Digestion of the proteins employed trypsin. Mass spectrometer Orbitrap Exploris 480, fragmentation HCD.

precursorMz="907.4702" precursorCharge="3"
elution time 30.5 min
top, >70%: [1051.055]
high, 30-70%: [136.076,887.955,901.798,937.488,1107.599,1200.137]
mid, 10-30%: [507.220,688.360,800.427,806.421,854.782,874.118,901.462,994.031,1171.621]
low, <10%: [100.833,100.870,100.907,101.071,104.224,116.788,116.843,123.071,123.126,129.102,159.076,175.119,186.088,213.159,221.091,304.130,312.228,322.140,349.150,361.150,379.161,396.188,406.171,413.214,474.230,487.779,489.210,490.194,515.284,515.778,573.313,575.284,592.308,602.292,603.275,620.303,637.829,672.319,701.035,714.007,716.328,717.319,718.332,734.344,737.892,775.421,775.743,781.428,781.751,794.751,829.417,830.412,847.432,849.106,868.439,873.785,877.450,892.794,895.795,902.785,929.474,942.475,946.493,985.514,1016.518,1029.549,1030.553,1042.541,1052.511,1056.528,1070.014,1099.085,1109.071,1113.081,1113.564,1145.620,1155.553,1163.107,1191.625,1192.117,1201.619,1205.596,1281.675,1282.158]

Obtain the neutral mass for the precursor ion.
First m/z − 1.00728, then × 3: 2719.389 Da.

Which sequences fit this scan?
TGYGQINIVYHVTEGNPYRVGNIR (very high)

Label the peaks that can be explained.
imm. Q 101.071, imm. Y 136.076, b2+ 159.076, y1+ 175.119, GQ internal 186.088, IV internal 213.159, GY internal 221.091, b3-H2O+ 304.130, b3+ 322.140, YGQ internal 349.150, b4-H2O+ 361.150, b4+ 379.161, GYGQ internal 406.171, GQIN internal 413.214, y8++ 487.779, b5-H2O+ 489.210, b5-NH3+ 490.194, b5+ 507.220, y10++ 573.313, a6+ 592.308, b6-H2O+ 602.292, b6-NH3+ 603.275, b6+ 620.303, y11++ 637.829, y12++ 688.360, b7-NH3+ 717.319, b7+ 734.344, y13++ 737.892, y21+++ 800.427, y14++ 806.421, b8-H2O+ 829.417, b8-NH3+ 830.412, b8+ 847.432, y22+++ 854.782, y23+++ 873.785, y23+++ M+1 874.118, y15++ 887.955, precursor-H2O+++ 901.462, precursor-NH3+++ 901.798, b9-NH3+ 929.474, y16++ 937.488, b9+ 946.493, y17-NH3++ 985.514, y17++ 994.031, y18-NH3++ 1042.541, y18++ 1051.055, y19-NH3++ 1099.085, y19++ 1107.599, y10+ 1145.620, y20-NH3++ 1163.107, y20++ 1171.621, y21-NH3++ 1191.625, y21-NH3++ M+1 1192.117, y21++ 1200.137, y22++ 1281.675